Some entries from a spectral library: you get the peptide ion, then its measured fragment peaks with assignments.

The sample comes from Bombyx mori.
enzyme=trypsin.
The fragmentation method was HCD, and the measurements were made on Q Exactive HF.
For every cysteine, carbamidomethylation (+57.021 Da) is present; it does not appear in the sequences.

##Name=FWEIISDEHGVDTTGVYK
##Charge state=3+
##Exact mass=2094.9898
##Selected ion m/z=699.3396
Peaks
120.081 = 94 imm F
129.102 = 27 y1-H2O
130.065 = 12
130.086 = 12 y1-NH3
132.081 = 14
136.076 = 31 imm Y
141.102 = 4
143.118 = 6
147.092 = 7
147.113 = 18 y1
159.092 = 23 imm W
159.113 = 9
169.097 = 6
169.134 = 3
170.060 = 6
171.113 = 3
175.087 = 85
187.087 = 18
187.108 = 4
197.129 = 5
199.181 = 6
200.140 = 4
201.124 = 3 int IS
215.140 = 16 int EI-CO
242.150 = 4
243.135 = 11 int EI
258.145 = 4 int TGV
292.166 = 4 y2-H2O
299.103 = 3
306.161 = 55 a2
310.177 = 25 y2
316.130 = 9 int WE
334.156 = 57 b2
346.141 = 3
429.212 = 3 int WEI
463.198 = 24 b3
466.267 = 5 y4
538.774 = 8 y10++
576.283 = 7 b4
594.289 = 3 y11-H2O++
603.295 = 5 y11++
650.315 = 3 y17+++
660.808 = 5 y12++
668.363 = 8 y6
695.324 = 3 y13-H2O++
704.324 = 28 y13++
760.867 = 42 y14++
783.389 = 9 y7
817.409 = 39 y15++
872.925 = 13 y16-H2O++
881.930 = 100 y16++
936.466 = 5
939.481 = 25 y9
974.970 = 11 y17++
1076.541 = 11 y10
1095.491 = 4
1098.471 = 5
1205.582 = 4 y11
1211.556 = 4
1320.609 = 4 y12
1354.613 = 4
1407.643 = 11 y13
1453.683 = 5
1520.726 = 3 y14
Reliability: 0.99

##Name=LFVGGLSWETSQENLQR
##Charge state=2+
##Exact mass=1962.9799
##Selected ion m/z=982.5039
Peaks
120.081 = 48 imm F
126.055 = 19
129.103 = 18
130.087 = 6
136.076 = 26
138.055 = 20
141.103 = 12
143.118 = 8
147.113 = 8
157.134 = 6
159.092 = 10 imm W
168.066 = 6
169.098 = 20
169.134 = 8
175.119 = 33 y1
186.076 = 8
197.129 = 7
204.087 = 18
214.119 = 11 int VGG
219.150 = 6
228.135 = 11 int NL
233.166 = 58 a2
251.151 = 7
261.161 = 59 b2
268.167 = 6
299.209 = 11
303.179 = 18 y2
315.168 = 6 int GGLS
327.204 = 6 int VGGL
329.223 = 6
341.220 = 6
351.204 = 6
360.230 = 6 b3
375.204 = 9
416.263 = 8 y3
429.250 = 7
446.277 = 11 a5
474.273 = 12 b5
488.289 = 7
530.306 = 21 y4
559.362 = 12 a6
569.270 = 7
587.357 = 12 b6
659.350 = 17 y5
674.390 = 8 b7
787.409 = 16 y6
802.889 = 8 y14++
852.424 = 16 y15++
874.441 = 37 y7
973.499 = 14 parent-H2O++
973.994 = 23 parent-NH3++
975.489 = 65 y8
989.513 = 8 b9
1086.522 = 8 y9-H2O
1104.533 = 68 y9
1181.600 = 9
1290.611 = 60 y10
1359.627 = 6 y11-H2O
1360.625 = 9 y11-NH3
1377.644 = 100 y11
1490.728 = 13 y12
1547.750 = 16 y13
1604.771 = 40 y14
1703.838 = 12 y15
Reliability: 0.99

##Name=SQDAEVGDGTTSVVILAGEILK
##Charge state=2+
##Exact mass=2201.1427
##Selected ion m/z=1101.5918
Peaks
120.081 = 62
126.055 = 27
129.103 = 58 y1-H2O
130.087 = 13 y1-NH3
136.076 = 45
138.055 = 59
143.118 = 14
147.113 = 22 y1
159.077 = 16 int GT
159.092 = 13
168.066 = 18
175.120 = 20
181.062 = 13
186.077 = 14
187.072 = 24 int DA
201.088 = 16 int AE
204.088 = 47
216.099 = 49 b2
244.094 = 12 int QD
260.198 = 15 y2
298.141 = 13
300.156 = 11 int AEV
314.100 = 13 b3-NH3
316.115 = 36 int DAE
331.126 = 61 b3
370.108 = 16
385.137 = 12 b4-NH3
388.184 = 11
402.163 = 33 b4
441.145 = 27
513.195 = 22 b5-H2O
515.194 = 18
531.206 = 50 b5
554.229 = 15
559.348 = 40 y5
612.264 = 12 b6-H2O
630.278 = 37 b6
630.384 = 44 y6
743.469 = 49 y7
802.323 = 13 b8
856.554 = 37 y8
920.495 = 12
955.622 = 36 y9
1054.689 = 12 y10
1066.502 = 29
1066.833 = 61
1067.167 = 66
1067.501 = 43
1083.562 = 18
1092.577 = 22 parent-H2O++
1141.725 = 22 y11
1185.056 = 18
1200.566 = 12
1211.605 = 12
1212.602 = 26
1229.558 = 11
1242.774 = 27 y12
1400.843 = 34 y14
1439.727 = 19
1440.729 = 27
1515.873 = 17 y15
1572.894 = 100 y16
1671.961 = 38 y17
1802.006 = 12
Reliability: 0.99